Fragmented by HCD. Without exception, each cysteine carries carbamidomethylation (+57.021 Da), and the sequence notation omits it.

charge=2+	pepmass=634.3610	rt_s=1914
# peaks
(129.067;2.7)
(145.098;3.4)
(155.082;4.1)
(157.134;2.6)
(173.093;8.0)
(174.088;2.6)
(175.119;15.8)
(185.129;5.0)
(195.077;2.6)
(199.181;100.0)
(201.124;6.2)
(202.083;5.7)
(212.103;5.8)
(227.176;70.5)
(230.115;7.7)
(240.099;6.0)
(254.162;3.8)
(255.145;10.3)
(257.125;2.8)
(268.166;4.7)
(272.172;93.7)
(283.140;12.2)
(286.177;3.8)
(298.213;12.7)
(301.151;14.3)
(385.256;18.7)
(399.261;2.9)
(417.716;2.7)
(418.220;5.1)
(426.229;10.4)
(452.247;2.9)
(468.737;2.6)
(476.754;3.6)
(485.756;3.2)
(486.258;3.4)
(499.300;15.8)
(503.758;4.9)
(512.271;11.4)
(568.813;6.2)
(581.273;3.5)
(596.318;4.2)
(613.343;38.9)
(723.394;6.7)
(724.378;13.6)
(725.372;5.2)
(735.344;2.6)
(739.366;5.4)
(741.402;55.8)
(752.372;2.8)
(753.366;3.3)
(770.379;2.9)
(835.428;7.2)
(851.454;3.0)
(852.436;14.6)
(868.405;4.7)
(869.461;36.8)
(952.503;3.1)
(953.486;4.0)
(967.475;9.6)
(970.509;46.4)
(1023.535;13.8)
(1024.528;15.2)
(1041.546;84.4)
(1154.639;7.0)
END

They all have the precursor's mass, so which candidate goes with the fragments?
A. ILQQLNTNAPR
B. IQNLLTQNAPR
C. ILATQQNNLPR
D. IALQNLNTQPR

ILATQQNNLPR, listed as C. Count of matched b and y ions: 5 for A, 3 for B, 14 for C and 7 for D.

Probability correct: 99%
Peaks accounted for: 145.098 internal-AT-CO, 155.082 internal-AT-H2O, 157.134 internal-LA-CO, 173.093 internal-AT, 175.119 y1, 185.129 internal-LA, 199.181 a2, 212.103 internal-TQ-H2O, 227.176 b2, 230.115 internal-TQ, 254.162 y2-H2O, 255.145 y2-NH3, 257.125 internal-QQ, 268.166 internal-LAT-H2O, 272.172 y2, 283.140 internal-ATQ-H2O, 286.177 internal-LAT, 298.213 b3, 301.151 internal-ATQ, 385.256 y3, 399.261 b4, 476.754 y8-H2O++, 485.756 y8++, 486.258 y8++ 13C, 499.300 y4, 512.271 y9-H2O++, 568.813 y10-H2O++, 596.318 y5-NH3, 613.343 y5, 724.378 y6-NH3, 741.402 y6, 852.436 y7-NH3, 869.461 y7, 952.503 y8-H2O, 953.486 y8-NH3, 970.509 y8, 1023.535 y9-H2O, 1024.528 y9-NH3, 1041.546 y9, 1154.639 y10